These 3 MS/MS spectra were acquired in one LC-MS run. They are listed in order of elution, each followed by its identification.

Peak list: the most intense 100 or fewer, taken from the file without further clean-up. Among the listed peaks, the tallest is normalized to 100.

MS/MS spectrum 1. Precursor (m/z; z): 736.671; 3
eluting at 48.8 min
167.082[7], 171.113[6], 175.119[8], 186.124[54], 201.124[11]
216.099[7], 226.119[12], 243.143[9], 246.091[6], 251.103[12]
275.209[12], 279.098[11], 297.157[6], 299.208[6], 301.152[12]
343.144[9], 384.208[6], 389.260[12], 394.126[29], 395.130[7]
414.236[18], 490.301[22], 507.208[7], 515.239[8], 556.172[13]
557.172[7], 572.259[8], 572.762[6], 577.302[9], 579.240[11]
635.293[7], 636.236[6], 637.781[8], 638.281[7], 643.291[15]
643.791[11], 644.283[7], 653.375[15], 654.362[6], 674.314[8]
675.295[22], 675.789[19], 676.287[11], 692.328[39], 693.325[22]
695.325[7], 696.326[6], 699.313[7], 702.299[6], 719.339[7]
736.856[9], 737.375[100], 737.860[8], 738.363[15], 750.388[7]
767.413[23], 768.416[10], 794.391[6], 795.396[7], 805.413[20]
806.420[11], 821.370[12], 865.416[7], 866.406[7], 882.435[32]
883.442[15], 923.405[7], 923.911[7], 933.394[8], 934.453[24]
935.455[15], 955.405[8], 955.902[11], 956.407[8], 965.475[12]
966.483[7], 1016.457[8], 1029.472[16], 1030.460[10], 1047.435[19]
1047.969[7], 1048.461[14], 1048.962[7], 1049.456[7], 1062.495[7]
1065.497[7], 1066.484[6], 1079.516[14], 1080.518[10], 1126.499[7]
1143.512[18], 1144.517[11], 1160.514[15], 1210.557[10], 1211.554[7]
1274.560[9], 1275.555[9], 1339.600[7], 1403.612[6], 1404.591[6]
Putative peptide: IGKDYDIEMNM[Oxidation]DNYTNKK - almost certain
Cleavages seen: 14 of 17
Order not fixed by the main ion series: N13-Y14, T15-N16
Matched peaks:
int GK: 186.124
b6: 692.328
y7: 882.435
int DYD: 394.126
b8: 934.453
y6: 767.413
y4: 490.301
b6 13C: 693.325
b6-NH3: 675.295
b7: 805.413
b4: 414.236
y9: 1143.512
y8: 1029.472
b8 13C: 935.455
y7 13C: 883.442
b9-NH3: 1048.461
y9-CH4SO: 1079.516
y8-CH4SO: 965.475
int DY-CO: 251.103
int GKD: 301.152
y2: 275.209
y9 13C: 1144.517
b7 13C: 806.420
int DY: 279.098
y15(2+) 13C: 955.902
y10-CH4SO: 1210.557
y6 13C: 768.416
y9-CH4SO 13C: 1080.518
y10: 1274.560
b5: 577.302
y10 13C: 1275.555
y15(2+) 13C2: 956.407
y8(2+): 515.239
y15(2+): 955.405
b6-H2O: 674.314
y10(2+): 637.781
y9(2+): 572.259
y15-CH4SO(2+) 13C: 923.911
int TN: 216.099
int DYD 13C: 395.130
y10-CH4SO 13C: 1211.554
y10(2+) 13C: 638.281
int DYDI: 507.208
y9-NH3: 1126.499
y7-NH3: 865.416
y6-NH3: 750.388
y11-CH4SO: 1339.600
b9: 1065.497
b9-NH3 13C: 1049.456
y8-CH4SO 13C: 966.483
y17(2+): 1047.969
y15-CH4SO(2+): 923.405
int MN: 246.091
y9(2+) 13C: 572.762
y6(2+): 384.208
b2: 171.113
y11(2+): 702.299
b3: 299.208

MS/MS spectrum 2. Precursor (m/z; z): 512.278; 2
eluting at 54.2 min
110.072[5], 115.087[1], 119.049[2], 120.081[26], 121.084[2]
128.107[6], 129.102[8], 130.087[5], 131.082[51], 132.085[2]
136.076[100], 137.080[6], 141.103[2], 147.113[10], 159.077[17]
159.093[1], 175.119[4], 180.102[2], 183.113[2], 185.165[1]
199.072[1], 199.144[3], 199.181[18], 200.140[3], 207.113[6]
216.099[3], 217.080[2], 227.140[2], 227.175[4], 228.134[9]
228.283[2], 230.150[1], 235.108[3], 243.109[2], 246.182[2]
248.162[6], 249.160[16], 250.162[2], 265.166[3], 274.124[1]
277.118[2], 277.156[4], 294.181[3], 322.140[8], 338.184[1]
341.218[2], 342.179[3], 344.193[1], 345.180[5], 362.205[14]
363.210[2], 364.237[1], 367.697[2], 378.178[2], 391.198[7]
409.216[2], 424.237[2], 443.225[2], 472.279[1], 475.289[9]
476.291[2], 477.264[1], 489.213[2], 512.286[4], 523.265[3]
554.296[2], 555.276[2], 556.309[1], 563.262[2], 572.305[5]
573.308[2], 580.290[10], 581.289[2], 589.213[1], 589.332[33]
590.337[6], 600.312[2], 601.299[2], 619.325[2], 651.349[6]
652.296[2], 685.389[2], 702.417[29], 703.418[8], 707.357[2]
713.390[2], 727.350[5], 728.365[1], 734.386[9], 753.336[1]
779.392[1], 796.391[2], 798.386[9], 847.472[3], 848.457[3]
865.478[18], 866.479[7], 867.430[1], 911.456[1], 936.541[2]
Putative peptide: SAYLNLNTK - almost certain
Cleavages seen: 7 of 8
Order not fixed by the main ion series: S1-A2
Matched peaks:
imm(Y): 136.076
a2: 131.082
y5: 589.332
y6: 702.417
y7: 865.478
b2: 159.077
int YL-CO: 249.160
y3: 362.205
y1: 147.113
y4: 475.289
int LN: 228.134
b3: 322.140
y6 13C: 703.418
y1-H2O: 129.102
y7 13C: 866.479
int YLN: 391.198
y5 13C: 590.337
imm(Y) 13C: 137.080
y2: 248.162
int AY-CO: 207.113
y3-NH3: 345.180
y5-NH3: 572.305
y1-NH3: 130.087
int YL: 277.156
int AY: 235.108
int NLN: 342.179
y7-NH3: 848.457
int LN-CO: 200.140
y7-H2O: 847.472
int NT: 216.099
y6-NH3: 685.389
int NLNT: 443.225
y4 13C: 476.291
y7-H2O(2+): 424.237
int LNL: 341.218
y3 13C: 363.210
int YL-CO 13C: 250.162
a2 13C: 132.085
y5-NH3 13C: 573.308
y3-H2O: 344.193
y2-H2O: 230.150

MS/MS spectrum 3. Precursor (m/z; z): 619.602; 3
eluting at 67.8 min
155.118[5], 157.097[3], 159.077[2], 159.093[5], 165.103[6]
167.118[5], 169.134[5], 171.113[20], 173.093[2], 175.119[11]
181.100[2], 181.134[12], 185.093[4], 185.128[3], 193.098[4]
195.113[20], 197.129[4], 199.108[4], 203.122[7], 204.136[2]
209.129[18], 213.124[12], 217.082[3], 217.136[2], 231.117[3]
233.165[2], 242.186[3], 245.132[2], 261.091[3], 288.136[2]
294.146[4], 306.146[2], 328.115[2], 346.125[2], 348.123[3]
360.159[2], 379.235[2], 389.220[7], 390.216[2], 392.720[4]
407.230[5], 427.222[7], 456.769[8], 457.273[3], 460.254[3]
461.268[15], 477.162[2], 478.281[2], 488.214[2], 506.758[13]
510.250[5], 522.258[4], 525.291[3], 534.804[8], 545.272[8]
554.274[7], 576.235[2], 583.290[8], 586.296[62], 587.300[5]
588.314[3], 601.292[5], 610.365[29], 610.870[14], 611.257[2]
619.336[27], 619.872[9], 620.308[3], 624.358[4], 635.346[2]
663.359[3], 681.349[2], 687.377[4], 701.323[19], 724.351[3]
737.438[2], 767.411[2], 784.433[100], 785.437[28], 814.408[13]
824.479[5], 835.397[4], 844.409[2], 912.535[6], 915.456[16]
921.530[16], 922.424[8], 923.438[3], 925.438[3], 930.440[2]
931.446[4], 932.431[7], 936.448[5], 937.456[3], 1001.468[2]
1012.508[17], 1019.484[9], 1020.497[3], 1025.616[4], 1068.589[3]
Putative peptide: VMESEMMPSGDGQTMVK - highly likely
Cleavages seen: 7 of 16
Order not fixed by the main ion series: V1-M2, S4-E5, G10-D11, G12-K17
Matched peaks:
y10: 1019.484
y9: 922.424
a2: 203.122
y10(2+): 510.250
y8: 835.397
y6: 663.359
b2: 231.117
y5-H2O: 588.314
y4-H2O: 460.254
y10-H2O: 1001.468
b3: 360.159
b5: 576.235

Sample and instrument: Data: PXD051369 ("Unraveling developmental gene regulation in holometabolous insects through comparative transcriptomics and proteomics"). The sample was sourced from Bombyx mori. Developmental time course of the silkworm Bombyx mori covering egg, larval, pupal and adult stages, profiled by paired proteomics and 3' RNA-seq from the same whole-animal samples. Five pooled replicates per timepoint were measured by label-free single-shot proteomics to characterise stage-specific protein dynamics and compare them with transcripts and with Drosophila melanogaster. Digestion was done with trypsin. The mass spectrometer used was Orbitrap Exploris 480, with HCD as the fragmentation method.